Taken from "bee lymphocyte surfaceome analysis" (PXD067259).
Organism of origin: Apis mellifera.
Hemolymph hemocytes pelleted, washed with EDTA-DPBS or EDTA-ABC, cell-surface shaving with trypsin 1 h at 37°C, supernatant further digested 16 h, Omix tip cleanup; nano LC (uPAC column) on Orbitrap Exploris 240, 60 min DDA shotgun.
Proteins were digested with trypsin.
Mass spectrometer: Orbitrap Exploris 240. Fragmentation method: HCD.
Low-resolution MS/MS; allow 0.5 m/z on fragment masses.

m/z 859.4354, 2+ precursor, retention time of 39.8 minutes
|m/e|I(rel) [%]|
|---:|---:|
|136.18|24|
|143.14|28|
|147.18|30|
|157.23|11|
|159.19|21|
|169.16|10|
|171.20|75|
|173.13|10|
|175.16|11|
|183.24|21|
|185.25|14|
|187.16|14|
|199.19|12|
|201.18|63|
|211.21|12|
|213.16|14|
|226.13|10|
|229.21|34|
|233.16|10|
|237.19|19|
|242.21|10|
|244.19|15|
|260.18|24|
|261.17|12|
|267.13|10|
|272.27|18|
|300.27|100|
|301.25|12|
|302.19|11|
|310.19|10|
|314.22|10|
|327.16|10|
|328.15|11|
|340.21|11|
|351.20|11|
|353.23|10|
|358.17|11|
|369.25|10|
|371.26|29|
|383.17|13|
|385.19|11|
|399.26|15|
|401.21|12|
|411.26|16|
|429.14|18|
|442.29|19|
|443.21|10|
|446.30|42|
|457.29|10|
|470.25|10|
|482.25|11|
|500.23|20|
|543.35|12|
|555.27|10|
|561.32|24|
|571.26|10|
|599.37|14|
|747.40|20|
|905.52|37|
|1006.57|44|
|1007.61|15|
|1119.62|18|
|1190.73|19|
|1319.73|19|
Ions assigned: b3 (300.27), b2 (171.20), y9 (1006.57), y4 (446.30), y8 (905.52), y1 (147.18), a4 or y3-H2O (371.26), a2 (143.14), y2 (260.18), y5 (561.32), imm W (159.19), y6 (747.40), y12 (1319.73), y11 (1190.73), y10 (1119.62), a3 (272.27), b4 (399.26), y9 13C (1007.61), b6 (599.37), y5-H2O (543.35), y2-H2O (242.21)
First choice: VAEVEALTGTWDGEIK, probability 99%
PTMs: none
Error: -0.5 ppm
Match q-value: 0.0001
Protein: Ubiquitin carboxyl-terminal hydrolase (552324, A0A7M7R8P2)
Precursor neutral mass: 1716.856 Da